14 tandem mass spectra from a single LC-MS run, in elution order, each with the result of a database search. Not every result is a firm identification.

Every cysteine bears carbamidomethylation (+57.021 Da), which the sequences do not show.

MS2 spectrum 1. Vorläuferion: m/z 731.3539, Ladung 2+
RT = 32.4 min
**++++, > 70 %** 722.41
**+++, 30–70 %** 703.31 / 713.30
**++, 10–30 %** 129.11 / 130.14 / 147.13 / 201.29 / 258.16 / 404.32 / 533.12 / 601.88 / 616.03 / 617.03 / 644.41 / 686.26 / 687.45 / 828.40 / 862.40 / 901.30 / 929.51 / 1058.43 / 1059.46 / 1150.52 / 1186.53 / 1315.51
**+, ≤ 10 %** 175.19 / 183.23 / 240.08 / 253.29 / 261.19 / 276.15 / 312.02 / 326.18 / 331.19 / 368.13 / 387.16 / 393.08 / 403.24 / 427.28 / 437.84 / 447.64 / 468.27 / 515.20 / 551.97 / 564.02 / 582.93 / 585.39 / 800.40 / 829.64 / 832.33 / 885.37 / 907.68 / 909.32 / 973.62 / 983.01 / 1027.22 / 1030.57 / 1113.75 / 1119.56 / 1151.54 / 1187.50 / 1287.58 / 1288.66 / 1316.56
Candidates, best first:
- [Acetyl]-IRDQMAATEQEK (confidence 0.55)
- something unlisted (confidence 0.45)
Ion assignments: {"y1-H2O+": 129.11, "y1+": 147.13, "y2-H2O+": 258.16, "y2+": 276.15, "b2+": 312.02, "y3-NH3+": 387.16, "y3+": 404.32, "b3+": 427.28, "y4-H2O+": 515.20, "y4+": 533.12, "b5+": 686.26, "y6-H2O+": 687.45, "parent-H2O++": 722.41, "a7+": 800.40, "b7+": 828.40, "b8+": 929.51, "a9+": 1030.57, "b9+": 1058.43, "b9+ isotope": 1059.46, "y10+": 1150.52, "y10+ isotope": 1151.54, "b10+": 1186.53, "b10+ isotope": 1187.50, "a11+": 1287.58, "b11+": 1315.51, "b11+ isotope": 1316.56}

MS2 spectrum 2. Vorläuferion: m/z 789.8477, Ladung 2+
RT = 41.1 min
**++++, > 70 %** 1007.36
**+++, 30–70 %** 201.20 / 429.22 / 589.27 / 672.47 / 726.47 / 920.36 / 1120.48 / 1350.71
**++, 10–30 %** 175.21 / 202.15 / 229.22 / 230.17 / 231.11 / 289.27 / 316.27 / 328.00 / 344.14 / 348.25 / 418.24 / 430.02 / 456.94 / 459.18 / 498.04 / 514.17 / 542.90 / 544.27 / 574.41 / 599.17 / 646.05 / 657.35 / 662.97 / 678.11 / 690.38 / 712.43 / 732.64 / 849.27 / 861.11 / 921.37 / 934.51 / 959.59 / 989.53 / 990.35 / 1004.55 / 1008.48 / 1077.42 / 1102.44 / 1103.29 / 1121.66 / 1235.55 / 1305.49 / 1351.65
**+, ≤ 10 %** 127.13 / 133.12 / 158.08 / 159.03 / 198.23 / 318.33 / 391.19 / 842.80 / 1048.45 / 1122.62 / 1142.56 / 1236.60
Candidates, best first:
- DLN[Deamidated]DLSETTNGENR (confidence 0.95)
Molecular formula: C61H99N19O30
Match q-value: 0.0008
Source protein: Apolipoprotein Bb, tandem duplicate 1 isoform X1 (apobb.1, A0A8M2B7H0)
Ion assignments: {"y1-NH3+": 158.08, "y1+": 175.21, "a2+": 201.20, "b2+": 229.22, "y2+": 289.27, "a3+": 316.27, "b3+": 344.14, "y3+": 418.24, "b4+": 459.18, "a5+": 544.27, "y5+": 589.27, "y6+": 690.38, "y8+": 920.36, "y8+ isotope": 921.37, "y9+": 1007.36, "y9+ isotope": 1008.48, "y10+": 1120.48, "y10+ isotope": 1121.66, "y11+": 1235.55, "y11+ isotope": 1236.60, "y12+": 1350.71, "y12+ isotope": 1351.65}

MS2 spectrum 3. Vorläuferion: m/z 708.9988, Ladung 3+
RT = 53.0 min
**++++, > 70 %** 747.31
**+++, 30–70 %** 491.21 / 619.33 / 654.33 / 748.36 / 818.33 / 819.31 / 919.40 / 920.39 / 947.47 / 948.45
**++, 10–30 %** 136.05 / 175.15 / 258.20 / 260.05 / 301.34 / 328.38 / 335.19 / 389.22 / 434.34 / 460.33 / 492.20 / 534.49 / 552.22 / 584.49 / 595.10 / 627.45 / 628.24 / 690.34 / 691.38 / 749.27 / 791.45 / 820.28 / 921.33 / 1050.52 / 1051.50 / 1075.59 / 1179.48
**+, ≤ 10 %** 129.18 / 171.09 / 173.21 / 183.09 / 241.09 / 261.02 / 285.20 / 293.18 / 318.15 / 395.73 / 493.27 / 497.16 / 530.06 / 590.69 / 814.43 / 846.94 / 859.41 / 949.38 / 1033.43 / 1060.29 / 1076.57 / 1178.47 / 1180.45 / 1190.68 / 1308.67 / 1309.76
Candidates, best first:
- [Acetyl]-KTQNIYEMQEAGAQGVCR (confidence 0.70)
- something unlisted (confidence 0.30)
Ion assignments: {"immonium Y": 136.05, "b1+": 171.09, "y1+": 175.15, "y2-NH3+": 318.15, "y2+": 335.19, "b6++": 395.73, "y3+": 434.34, "b7++": 460.33, "y4+": 491.21, "y4+ isotope": 492.20, "b4-NH3+": 497.16, "y5+": 619.33, "b5+": 627.45, "b10++": 654.33, "y6+": 690.34, "y7+": 747.31, "y7+ isotope": 748.36, "y8+": 818.33, "y8+ isotope": 819.31, "b7+": 919.40, "b7+ isotope": 920.39, "y9+": 947.47, "y9+ isotope": 948.45, "b8-NH3+": 1033.43, "b8+": 1050.52, "y10+": 1075.59, "y10+ isotope": 1076.57, "b9+": 1178.47}

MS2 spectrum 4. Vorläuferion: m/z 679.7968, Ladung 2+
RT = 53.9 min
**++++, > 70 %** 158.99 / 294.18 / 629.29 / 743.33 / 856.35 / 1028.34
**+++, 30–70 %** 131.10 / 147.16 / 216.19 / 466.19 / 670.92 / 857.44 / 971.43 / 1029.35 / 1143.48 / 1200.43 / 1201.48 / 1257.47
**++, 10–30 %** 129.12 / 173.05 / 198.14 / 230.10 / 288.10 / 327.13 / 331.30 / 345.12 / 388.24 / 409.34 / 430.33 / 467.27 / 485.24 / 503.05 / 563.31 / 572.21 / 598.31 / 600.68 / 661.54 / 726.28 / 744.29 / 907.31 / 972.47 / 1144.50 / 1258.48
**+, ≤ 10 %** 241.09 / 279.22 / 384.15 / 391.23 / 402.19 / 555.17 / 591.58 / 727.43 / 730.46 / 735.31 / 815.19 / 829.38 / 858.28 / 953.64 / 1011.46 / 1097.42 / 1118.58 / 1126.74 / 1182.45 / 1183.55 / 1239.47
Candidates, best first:
- TGGN[Deamidated]GDLNYGDFK (confidence 0.98)
Molecular formula: C58H83N15O23
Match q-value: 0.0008
Source protein: Apolipoprotein Bb, tandem duplicate 1 isoform X1 (apobb.1, A0A8M2B7H0)
Ion assignments: {"y1-H2O+": 129.12, "a2+": 131.10, "y1+": 147.16, "b2+": 158.99, "b3-H2O+": 198.14, "b3+": 216.19, "y2+": 294.18, "b4+": 331.30, "b5+": 388.24, "y3-H2O+": 391.23, "y3+": 409.34, "y4+": 466.19, "y4+ isotope": 467.27, "b6-H2O+": 485.24, "b6+": 503.05, "y10++": 572.21, "b7-H2O+": 598.31, "y11++": 600.68, "y5+": 629.29, "parent-H2O++": 670.92, "y6-NH3+": 726.28, "b8+": 730.46, "y6+": 743.33, "y6+ isotope": 744.29, "y7+": 856.35, "y7+ isotope": 857.44, "y8+": 971.43, "y8+ isotope": 972.47, "y9-NH3+": 1011.46, "y9+": 1028.34, "y9+ isotope": 1029.35, "y10+": 1143.48, "y10+ isotope": 1144.50, "y11-H2O+": 1182.45, "y11+": 1200.43, "y11+ isotope": 1201.48, "y12-H2O+": 1239.47, "y12+": 1257.47, "y12+ isotope": 1258.48}

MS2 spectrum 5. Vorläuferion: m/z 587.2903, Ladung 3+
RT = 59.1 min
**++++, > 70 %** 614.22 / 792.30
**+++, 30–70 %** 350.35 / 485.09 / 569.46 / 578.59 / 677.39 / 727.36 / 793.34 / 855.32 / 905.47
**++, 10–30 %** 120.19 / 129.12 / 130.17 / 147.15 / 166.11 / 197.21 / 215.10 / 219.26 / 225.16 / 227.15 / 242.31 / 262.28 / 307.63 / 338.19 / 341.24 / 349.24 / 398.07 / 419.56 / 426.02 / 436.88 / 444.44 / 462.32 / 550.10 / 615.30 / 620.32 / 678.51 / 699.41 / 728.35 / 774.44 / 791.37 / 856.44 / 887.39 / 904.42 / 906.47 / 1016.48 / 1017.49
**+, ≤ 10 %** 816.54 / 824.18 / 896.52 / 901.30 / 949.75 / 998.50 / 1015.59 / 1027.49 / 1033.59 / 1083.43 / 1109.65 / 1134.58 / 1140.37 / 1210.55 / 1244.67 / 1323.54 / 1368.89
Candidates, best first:
- SHLM[Oxidation]EIQLN[Deamidated]GGTISDK (confidence 0.98)
Molecular formula: C73H122N20O28S
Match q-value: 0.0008
Source protein: Large ribosomal subunit protein uL3 (rpl3, Q6Q418)
Ion assignments: {"y1-H2O+": 129.12, "y1+": 147.15, "a2+": 197.21, "b2+": 225.16, "y2+": 262.28, "b5++": 307.63, "b3+": 338.19, "y3+": 349.24, "y9-H2O++ or y4-H2O+": 444.44, "y4+": 462.32, "b8++ or b4+": 485.09, "b5+": 614.22, "b5+ isotope": 615.30, "y6+": 620.32, "y7+": 677.39, "y7+ isotope": 678.51, "a6+": 699.41, "b6+": 727.36, "b6+ isotope": 728.35, "y8+": 792.30, "y8+ isotope": 793.34, "b7+": 855.32, "b7+ isotope": 856.44, "y9+": 905.47, "y9+ isotope": 906.47, "y10-H2O+": 1015.59, "y10-NH3+": 1016.48, "y10-NH3+ isotope": 1017.49, "y10+": 1033.59, "b9+": 1083.43, "b10+": 1140.37}

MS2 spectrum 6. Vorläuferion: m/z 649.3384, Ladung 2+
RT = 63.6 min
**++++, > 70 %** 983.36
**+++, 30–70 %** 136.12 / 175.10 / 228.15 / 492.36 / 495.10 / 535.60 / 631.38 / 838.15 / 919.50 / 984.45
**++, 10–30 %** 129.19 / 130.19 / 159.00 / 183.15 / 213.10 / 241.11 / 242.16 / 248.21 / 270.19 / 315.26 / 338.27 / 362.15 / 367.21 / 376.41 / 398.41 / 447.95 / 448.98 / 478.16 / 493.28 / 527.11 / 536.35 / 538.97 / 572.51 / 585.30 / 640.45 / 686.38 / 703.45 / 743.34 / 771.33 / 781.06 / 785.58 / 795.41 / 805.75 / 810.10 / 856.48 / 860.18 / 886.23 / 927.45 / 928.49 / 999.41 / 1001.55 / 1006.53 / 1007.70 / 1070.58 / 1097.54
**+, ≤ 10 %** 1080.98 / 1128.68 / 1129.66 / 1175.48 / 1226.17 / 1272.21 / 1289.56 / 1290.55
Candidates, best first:
- AGVSPTVM[Oxidation]NLHR (confidence 0.99)
Molecular formula: C54H92N18O17S
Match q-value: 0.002
Ion assignments: {"b2+": 129.19, "y1+": 175.10, "b3+": 228.15, "b4+": 315.26, "y8++": 492.36, "y9++": 535.60, "y10++": 585.30, "parent-H2O++": 640.45, "y5+": 686.38, "y6+": 785.58, "b9-NH3+": 856.48, "y7+": 886.23, "y8+": 983.36, "y8+ isotope": 984.45, "y9+": 1070.58}

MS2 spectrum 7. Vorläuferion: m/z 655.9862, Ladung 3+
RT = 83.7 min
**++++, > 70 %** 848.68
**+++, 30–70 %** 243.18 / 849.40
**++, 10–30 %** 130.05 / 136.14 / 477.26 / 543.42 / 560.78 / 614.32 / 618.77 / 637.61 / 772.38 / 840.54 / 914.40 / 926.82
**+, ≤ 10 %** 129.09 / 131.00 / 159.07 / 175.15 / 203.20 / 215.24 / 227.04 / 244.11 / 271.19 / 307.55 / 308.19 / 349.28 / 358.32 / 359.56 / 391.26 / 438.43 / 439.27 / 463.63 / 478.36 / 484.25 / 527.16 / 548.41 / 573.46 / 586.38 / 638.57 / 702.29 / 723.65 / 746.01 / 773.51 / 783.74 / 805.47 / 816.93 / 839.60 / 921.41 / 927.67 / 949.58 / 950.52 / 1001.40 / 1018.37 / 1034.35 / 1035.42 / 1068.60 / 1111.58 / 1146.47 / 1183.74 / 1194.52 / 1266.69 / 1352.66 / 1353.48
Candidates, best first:
- [Delta:H(2)C(2)]-LMSFRPIYCASHQSSR (confidence 0.85)
- something unlisted (confidence 0.15)
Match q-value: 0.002
Source protein: Crystallin, beta A1, like 1 (cryba1l1, A0A8M1N5I8)
Ion assignments: {"immonium Y": 136.14, "y1+": 175.15, "a2+": 243.18, "b2+": 271.19, "y5++": 307.55, "y3+": 349.28, "b3+": 358.32, "y4+": 477.26, "y9++": 548.41, "y5+": 614.32, "y7+": 772.38, "y14-H2O++": 839.60, "y14++": 848.68, "y15++ or y8-H2O+": 914.40, "b9+": 1194.52, "b11+": 1352.66}

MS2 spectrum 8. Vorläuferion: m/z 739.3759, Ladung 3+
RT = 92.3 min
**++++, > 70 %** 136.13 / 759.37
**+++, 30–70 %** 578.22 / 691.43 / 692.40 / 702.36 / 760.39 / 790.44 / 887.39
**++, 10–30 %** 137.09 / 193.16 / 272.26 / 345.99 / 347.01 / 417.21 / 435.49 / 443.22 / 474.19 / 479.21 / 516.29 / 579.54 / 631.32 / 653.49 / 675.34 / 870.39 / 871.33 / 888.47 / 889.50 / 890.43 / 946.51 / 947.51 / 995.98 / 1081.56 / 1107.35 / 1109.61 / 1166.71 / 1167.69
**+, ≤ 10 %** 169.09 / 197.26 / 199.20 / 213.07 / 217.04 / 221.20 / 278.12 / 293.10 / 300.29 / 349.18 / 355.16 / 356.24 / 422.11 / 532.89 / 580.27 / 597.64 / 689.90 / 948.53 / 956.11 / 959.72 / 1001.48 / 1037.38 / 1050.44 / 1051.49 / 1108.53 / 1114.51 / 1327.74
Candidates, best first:
- [Acetyl]-LDHAVLVVGYGYQGADVAGNR (confidence 0.40)
- something unlisted (confidence 0.60)
Ion assignments: {"immonium Y": 136.13, "y4+": 417.21, "b4+": 479.21, "y5+": 516.29, "b5+": 578.22, "y6+": 631.32, "b6+": 691.43, "y7+": 702.36, "y8+": 759.37, "y8+ isotope": 760.39, "b7+": 790.44, "y9-NH3+": 870.39, "y9-NH3+ isotope": 871.33, "y9+": 887.39, "y9+ isotope": 888.47, "b9+": 946.51, "y10+": 1050.44, "b10+": 1109.61, "b11+": 1166.71, "y13+": 1327.74}

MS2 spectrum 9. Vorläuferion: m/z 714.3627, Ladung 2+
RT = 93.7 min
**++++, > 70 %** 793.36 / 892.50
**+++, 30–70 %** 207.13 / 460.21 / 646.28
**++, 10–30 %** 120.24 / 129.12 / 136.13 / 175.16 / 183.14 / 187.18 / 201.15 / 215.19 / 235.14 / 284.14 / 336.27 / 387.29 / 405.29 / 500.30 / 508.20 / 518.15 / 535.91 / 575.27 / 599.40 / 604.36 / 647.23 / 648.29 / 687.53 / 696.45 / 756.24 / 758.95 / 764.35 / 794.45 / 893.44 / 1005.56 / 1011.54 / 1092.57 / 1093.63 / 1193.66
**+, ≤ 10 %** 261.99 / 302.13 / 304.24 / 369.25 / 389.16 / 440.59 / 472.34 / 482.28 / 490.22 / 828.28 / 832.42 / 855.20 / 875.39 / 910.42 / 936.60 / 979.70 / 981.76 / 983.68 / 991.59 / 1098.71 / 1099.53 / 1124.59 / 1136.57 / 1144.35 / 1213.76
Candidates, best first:
- SFTSLVFAN[Deamidated]GVER (confidence 0.99)
Molecular formula: C64H98N16O21
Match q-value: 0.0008
Source protein: Titin isoform X1 (ttn.1, A0AC58GHJ4)
Ion assignments: {"y1+": 175.16, "a2+": 207.13, "b2+": 235.14, "y2+": 304.24, "b3+": 336.27, "y4+": 460.21, "a5+": 508.20, "y5+": 575.27, "y6+": 646.28, "y6+ isotope": 647.23, "b7-H2O+": 764.35, "y7+": 793.36, "y7+ isotope": 794.45, "y8-NH3+": 875.39, "y8+": 892.50, "y8+ isotope": 893.44, "y9+": 1005.56, "y10+": 1092.57, "y10+ isotope": 1093.63, "b11+": 1124.59, "y11+": 1193.66}

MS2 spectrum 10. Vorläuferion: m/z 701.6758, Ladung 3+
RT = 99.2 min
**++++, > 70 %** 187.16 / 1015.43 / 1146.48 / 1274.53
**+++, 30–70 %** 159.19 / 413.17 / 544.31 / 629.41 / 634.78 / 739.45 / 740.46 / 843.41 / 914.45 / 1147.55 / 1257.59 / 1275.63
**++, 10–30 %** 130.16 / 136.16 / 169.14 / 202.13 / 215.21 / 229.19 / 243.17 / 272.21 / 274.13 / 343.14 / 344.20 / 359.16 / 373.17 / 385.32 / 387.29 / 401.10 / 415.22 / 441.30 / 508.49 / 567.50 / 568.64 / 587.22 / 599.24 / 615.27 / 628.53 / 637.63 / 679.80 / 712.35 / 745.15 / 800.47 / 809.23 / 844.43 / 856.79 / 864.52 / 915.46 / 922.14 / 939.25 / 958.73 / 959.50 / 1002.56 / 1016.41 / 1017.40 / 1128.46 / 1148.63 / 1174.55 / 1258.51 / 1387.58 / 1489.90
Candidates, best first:
- VSADLETIQMTAS[Formyl]LAMHEK (confidence 0.85)
- something unlisted (confidence 0.15)
Molecular formula: C88H147N23O32S2
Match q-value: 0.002
Source protein: Vitellogenin 4 precursor (vtg4, A0A8M1NAN4)
Ion assignments: {"a2+": 159.19, "b2-H2O+": 169.14, "b2+": 187.16, "b4+": 373.17, "y3+": 413.17, "y9++": 508.49, "y4+": 544.31, "y5+ or b6+": 615.27, "y11++": 637.63, "b14++ or y13++": 745.15, "y14-H2O++": 800.47, "y14++": 809.23, "y7+": 843.41, "y7+ isotope": 844.43, "y8+": 914.45, "y8+ isotope": 915.46, "y18++": 1002.56, "y9+": 1015.43, "y9+ isotope": 1016.41, "y10-H2O+": 1128.46, "y10+": 1146.48, "y10+ isotope": 1147.55, "y11-NH3+": 1257.59, "y11-NH3+ isotope": 1258.51, "y11+": 1274.53, "y11+ isotope": 1275.63, "y12+": 1387.58}

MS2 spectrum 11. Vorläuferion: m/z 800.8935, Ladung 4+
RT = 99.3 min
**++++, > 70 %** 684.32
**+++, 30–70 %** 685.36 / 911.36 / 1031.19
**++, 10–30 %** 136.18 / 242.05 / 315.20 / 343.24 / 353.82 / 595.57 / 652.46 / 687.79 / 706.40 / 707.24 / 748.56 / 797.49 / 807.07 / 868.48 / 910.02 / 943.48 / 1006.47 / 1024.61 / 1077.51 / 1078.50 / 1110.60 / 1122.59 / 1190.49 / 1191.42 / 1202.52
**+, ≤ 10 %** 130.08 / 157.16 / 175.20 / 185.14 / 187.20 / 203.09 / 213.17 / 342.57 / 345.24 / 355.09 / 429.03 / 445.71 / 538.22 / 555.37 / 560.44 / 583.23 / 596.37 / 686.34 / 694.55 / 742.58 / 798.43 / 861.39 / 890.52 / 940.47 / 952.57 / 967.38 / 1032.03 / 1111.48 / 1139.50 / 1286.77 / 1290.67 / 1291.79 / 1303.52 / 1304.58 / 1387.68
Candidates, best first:
- YTAHCEMIALLCKPEN[Deamidated]ELSAAIPSANPAK (confidence 0.60)
- YTAHCEMIALLCKPENELSAAIPSANPAK with an M+1 precursor (confidence 0.30)
Source protein: Programmed cell death 6-interacting protein (pdcd6ip, A0A8M2B6D5)
Ion assignments (best match): {"y1-NH3+": 130.08, "y3+": 315.20, "b11++": 652.46, "y7+": 684.32, "y7+ isotope": 685.36, "y8+": 797.49, "y9+": 868.48, "y18-H2O++": 940.47, "b8+ or y19++": 1006.47, "b17++": 1031.19, "b9+": 1077.51, "b9+ isotope": 1078.50, "y12-NH3+ or b19-H2O++": 1122.59, "y12+": 1139.50, "b10+": 1190.49, "b10+ isotope": 1191.42, "b21++": 1202.52, "b11+": 1303.52, "b11+ isotope": 1304.58}

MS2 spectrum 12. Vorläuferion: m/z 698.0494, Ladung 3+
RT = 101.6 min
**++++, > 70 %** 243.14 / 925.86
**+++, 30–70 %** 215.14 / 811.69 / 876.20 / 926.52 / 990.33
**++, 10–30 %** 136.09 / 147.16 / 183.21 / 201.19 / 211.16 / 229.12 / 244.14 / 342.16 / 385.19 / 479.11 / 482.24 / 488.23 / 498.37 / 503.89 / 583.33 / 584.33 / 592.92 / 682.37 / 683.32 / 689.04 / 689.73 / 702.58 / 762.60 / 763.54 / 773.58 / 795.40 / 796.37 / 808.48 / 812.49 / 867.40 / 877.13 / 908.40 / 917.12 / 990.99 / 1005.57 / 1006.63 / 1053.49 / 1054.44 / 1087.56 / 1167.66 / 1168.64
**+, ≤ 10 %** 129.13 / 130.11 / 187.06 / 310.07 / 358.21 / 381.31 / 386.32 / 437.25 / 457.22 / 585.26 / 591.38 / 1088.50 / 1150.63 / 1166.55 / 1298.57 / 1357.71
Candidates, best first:
- LEVEW[Dioxidation]ERLPIIVTTYAK (confidence 0.85)
- something unlisted (confidence 0.15)
Molecular formula: C97H154N22O29
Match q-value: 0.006
Ion assignments: {"y1-H2O+": 129.13, "immonium Y": 136.09, "y1+": 147.16, "a2+": 215.14, "b2+": 243.14, "b3+": 342.16, "y3+": 381.31, "y4+": 482.24, "b7++": 488.23, "y5+": 583.33, "b9++": 592.92, "y6+": 682.37, "y6+ isotope": 683.32, "y12++": 702.58, "y7+": 795.40, "y7+ isotope": 796.37, "y13++": 811.69, "y14++": 876.20, "y8+": 908.40, "y15++": 925.86, "y16++": 990.33, "y9+": 1005.57, "y9+ isotope": 1006.63, "b8+": 1087.56, "b8+ isotope": 1088.50, "b9-H2O+": 1166.55}

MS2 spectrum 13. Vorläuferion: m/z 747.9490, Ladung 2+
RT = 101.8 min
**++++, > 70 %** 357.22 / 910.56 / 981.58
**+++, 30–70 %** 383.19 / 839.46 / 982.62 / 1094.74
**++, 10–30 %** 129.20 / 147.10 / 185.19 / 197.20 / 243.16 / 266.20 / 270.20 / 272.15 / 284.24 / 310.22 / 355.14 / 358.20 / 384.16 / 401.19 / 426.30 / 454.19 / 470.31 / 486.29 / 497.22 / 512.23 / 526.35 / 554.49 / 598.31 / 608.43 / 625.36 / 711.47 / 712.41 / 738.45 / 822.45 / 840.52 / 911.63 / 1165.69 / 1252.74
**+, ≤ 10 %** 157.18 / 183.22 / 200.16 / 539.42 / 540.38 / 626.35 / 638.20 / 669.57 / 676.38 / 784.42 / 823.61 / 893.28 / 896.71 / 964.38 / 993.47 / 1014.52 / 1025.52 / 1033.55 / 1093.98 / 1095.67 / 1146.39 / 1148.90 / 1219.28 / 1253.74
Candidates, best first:
- LT[Formyl]SALAAQLQIPIK (confidence 0.75)
- [Formyl]-LTSALAAQLQIPIK (confidence 0.10)
- something unlisted (confidence 0.15)
Ion assignments (best match): {"y1+": 147.10, "b2+": 243.16, "y3+": 357.22, "y3+ isotope": 358.20, "b4-H2O+": 383.19, "b4+": 401.19, "y4+": 470.31, "a5+": 486.29, "y5+": 598.31, "b7-H2O+": 638.20, "y6+": 711.47, "y6+ isotope": 712.41, "b8+": 784.42, "y7-NH3+": 822.45, "y7-NH3+ isotope": 823.61, "y7+": 839.46, "y7+ isotope": 840.52, "y8+": 910.56, "y8+ isotope": 911.63, "y9+": 981.58, "y9+ isotope": 982.62, "b10+": 1025.52, "y10+": 1094.74, "y10+ isotope": 1095.67, "y11+": 1165.69, "y12+": 1252.74, "y12+ isotope": 1253.74}

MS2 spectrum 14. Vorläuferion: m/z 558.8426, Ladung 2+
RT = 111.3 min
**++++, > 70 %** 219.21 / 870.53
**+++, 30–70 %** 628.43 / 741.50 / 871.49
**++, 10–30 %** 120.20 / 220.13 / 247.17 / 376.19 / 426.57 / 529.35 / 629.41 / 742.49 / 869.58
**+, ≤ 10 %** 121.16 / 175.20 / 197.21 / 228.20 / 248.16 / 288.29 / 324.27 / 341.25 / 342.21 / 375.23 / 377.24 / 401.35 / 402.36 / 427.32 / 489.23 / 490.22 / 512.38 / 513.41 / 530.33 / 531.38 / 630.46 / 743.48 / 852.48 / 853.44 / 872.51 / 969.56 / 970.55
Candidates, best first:
- FVQ[Deamidated]LVQLLR (confidence 0.85)
- FVQLVQ[Deamidated]LLR (confidence 0.10)
Molecular formula: C53H89N13O13
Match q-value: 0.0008
Ion assignments (best match): {"y1+": 175.20, "a2+": 219.21, "b2+": 247.17, "y2+": 288.29, "b3+": 376.19, "b3+ isotope": 377.24, "y3+": 401.35, "y3+ isotope": 402.36, "b4+": 489.23, "b4+ isotope": 490.22, "y4-NH3+": 512.38, "y4-NH3+ isotope": 513.41, "y4+": 529.35, "y4+ isotope": 530.33, "y5+": 628.43, "y6+": 741.50, "y7-H2O+": 852.48, "y7+": 870.53, "y7+ isotope": 871.49, "y8+": 969.56, "y8+ isotope": 970.55}

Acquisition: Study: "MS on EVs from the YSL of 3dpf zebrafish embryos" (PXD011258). Taxonomy: Danio rerio. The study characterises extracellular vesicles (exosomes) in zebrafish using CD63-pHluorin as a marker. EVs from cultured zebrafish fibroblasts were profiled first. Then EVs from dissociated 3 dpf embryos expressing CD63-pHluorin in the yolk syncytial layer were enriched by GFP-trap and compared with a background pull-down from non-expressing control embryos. Embryos dissociated with collagenase I; exosomes isolated from supernatant by ultracentrifugation; GFP-trap enrichment; nanoLC C18 100 min gradient on Orbitrap Fusion, HCD with ion trap MS2. Conditions of this sample: material: extracellular vesicles. For digestion, trypsin was used. Mass spectrometer: LTQ Orbitrap. Fragmentation method: HCD. Expect fragment mass errors of up to 0.5 m/z.